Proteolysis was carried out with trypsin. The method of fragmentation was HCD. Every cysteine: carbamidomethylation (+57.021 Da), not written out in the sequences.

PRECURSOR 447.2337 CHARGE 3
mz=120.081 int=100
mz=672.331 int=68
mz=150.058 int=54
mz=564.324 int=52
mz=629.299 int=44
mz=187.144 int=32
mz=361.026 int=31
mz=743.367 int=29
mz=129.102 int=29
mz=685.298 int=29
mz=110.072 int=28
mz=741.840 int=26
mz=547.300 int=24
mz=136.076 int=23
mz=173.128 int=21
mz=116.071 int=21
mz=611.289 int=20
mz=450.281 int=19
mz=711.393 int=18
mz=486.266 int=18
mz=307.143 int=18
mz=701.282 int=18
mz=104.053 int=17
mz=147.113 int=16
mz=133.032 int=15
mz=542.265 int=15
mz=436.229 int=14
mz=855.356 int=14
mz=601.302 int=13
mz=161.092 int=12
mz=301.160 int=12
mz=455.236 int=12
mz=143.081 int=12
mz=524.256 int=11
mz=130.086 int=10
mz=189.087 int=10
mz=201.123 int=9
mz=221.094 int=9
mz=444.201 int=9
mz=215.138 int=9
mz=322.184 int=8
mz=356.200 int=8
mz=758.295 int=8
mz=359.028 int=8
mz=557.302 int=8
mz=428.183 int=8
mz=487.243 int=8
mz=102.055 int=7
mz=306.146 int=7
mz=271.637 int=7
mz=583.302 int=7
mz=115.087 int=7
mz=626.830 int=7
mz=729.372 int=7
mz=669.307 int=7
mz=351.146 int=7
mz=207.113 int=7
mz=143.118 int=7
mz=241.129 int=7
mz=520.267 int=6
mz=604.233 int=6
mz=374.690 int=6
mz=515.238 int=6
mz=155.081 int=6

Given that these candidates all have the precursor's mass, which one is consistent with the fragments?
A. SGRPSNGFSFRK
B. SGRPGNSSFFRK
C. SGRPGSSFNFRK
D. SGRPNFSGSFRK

Option: C; peptide: SGRPGSSFNFRK. The b and y ions that match come to 5 for A, 6 for B, 12 for C and 5 for D.

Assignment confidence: 0.99
Fragment assignments: 120.081: imm(F); 129.102: y1-H2O; 130.086: y1-NH3; 147.113: y1; 271.637: b6^2; 301.160: b3; 306.146: b7-H2O^2; 356.200: y5^2; 450.281: y3; 455.236: b5; 520.267: y9^2; 524.256: b6-H2O; 542.265: b6; 547.300: y4-NH3; 564.324: y4; 601.302: a7; 611.289: b7-H2O; 626.830: y11^2; 629.299: b7; 711.393: y5